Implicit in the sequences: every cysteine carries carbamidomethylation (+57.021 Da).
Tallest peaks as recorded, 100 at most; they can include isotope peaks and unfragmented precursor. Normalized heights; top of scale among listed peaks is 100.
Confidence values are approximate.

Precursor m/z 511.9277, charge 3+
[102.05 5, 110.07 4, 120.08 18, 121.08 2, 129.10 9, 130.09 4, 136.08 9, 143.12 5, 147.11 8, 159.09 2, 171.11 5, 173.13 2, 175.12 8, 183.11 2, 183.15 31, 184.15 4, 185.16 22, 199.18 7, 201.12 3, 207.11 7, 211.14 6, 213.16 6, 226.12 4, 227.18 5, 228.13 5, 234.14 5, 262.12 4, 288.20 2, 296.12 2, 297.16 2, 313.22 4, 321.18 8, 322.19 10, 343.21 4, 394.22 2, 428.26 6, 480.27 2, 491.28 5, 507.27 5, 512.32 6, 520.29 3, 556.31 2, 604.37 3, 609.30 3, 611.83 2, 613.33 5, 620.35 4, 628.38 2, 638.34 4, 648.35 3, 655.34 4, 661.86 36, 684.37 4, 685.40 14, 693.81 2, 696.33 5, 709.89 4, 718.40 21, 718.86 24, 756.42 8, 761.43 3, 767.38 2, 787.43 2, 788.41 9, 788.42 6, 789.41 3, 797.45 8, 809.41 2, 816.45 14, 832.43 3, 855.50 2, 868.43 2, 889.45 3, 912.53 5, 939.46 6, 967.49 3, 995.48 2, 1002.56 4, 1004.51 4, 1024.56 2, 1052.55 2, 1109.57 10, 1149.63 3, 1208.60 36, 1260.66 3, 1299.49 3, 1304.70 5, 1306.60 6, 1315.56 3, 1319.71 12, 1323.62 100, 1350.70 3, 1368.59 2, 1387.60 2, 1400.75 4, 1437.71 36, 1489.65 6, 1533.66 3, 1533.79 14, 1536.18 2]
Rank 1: PIDGRGEISASEFR - confident
Modifications: none
Chemical formula: C65H104N20O23
Calculated monoisotopic mass: 1532.7583 Da
Mass error: +1.9 ppm
Bond coverage: 10 of 13
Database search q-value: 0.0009
Residues the ladder does not order: G4-R5, G6-E7, A10-S11
Peak labels: 102.05: Imm-E, 120.08: Imm-F, 121.08: Imm-F iso1, 175.12: y1, 183.15: a2, 184.15: a2 iso1, 211.14: b2, 226.12: y3^2, 322.19: y2, 609.30: y5, 696.33: y6, 718.86: y13^2, 809.41: y7, 995.48: y9, 1208.60: y11, 1306.60: y12-17, 1323.62: y12

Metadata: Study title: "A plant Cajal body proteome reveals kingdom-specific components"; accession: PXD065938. Origin (species): Nicotiana benthamiana. Recorded for this sample: material: leaf nuclear fractions and isolated Cajal bodies; extract: fluorescence-activated sorted nuclei and particles, crosslink reversed; method: label-free, Orbitrap Exploris 480, top20 HCD; pooled peak list. Protease for the digest: trypsin. Fragments with a clear isotope pattern were recalculated as singly charged ions.